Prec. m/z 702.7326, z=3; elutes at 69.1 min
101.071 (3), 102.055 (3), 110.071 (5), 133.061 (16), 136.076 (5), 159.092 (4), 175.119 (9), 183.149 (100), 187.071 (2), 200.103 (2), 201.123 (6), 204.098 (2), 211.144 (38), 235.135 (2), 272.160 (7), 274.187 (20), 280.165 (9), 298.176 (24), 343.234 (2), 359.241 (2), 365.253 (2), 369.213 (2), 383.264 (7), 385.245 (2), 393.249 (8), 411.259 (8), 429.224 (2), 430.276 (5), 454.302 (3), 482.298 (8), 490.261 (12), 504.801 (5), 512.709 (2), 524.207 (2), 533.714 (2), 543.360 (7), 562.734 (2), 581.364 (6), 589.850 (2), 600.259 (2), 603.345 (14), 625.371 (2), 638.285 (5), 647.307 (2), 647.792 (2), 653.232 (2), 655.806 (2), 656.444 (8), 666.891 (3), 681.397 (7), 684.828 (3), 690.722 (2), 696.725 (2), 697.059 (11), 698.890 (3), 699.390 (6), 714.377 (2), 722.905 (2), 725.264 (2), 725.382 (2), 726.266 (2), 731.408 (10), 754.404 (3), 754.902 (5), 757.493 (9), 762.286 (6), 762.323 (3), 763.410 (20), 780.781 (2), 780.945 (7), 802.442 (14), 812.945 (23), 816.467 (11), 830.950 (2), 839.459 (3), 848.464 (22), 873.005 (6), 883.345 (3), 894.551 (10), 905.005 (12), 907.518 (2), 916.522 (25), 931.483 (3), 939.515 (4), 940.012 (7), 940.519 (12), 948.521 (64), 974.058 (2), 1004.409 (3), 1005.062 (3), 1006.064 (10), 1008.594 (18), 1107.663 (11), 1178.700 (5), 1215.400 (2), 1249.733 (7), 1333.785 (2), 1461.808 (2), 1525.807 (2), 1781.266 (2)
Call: PISLAVEM(+15.99)AAVNHTILALAR - very high
Theoretical neutral mass: 2105.1667 Da | Cleavages seen: 18 of 19 | Protein: Homeobox-containing protein 1 (HMBOX1, Q6NT76) | Protein positions: 387-406 | Measured neutral mass: 2105.176 Da
Peak annotations: 175.119 y1+, 359.241 y3+, 430.276 y4+, 543.360 y5+, 656.444 y6+, 757.493 y7+, 894.551 y8+, 1008.594 y9+, 504.801 y9++, 1107.663 y10+, 1178.700 y11+, 589.850 y11++, 1249.733 y12+, 625.371 y12++, 698.890 y13++, 1525.807 y14+, 763.410 y14++, 812.945 y15++, 848.464 y16++, 905.005 y17++, 948.521 y18++, 1005.062 y19++, 211.144 b2+, 298.176 b3+, 411.259 b4+, 482.298 b5+, 581.364 b6+, 666.891 y13-CH4SO++, 1461.808 y14-CH4SO+, 731.408 y14-CH4SO++, 754.404 y14-H2O++, 754.902 y14-NH3++, 780.945 y15-CH4SO++, 816.467 y16-CH4SO++, 839.459 y16-H2O++, 873.005 y17-CH4SO++, 916.522 y18-CH4SO++, 939.515 y18-H2O++, 940.012 y18-NH3++, 280.165 b3-H2O+, 393.249 b4-H2O+, 183.149 a2+, 383.264 a4+, 454.302 a5+, 681.397 p-CH4SO+++, 696.725 p-H2O+++, 697.059 p-NH3+++, 201.123 internal IS, 272.160 internal SLA, 385.245 internal ISLA, 102.055 immonium E, 110.071 immonium H, 940.519 y18-NH3++ iso1

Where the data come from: The biological source of the sample is Homo sapiens. Conditions of this sample: strain: U2OS; material: cells; extract: SUMO-modified peptides enriched; method: Q Exactive HF, fractionated; fraction: fraction 5. Tandem mass spectra were obtained by HCD.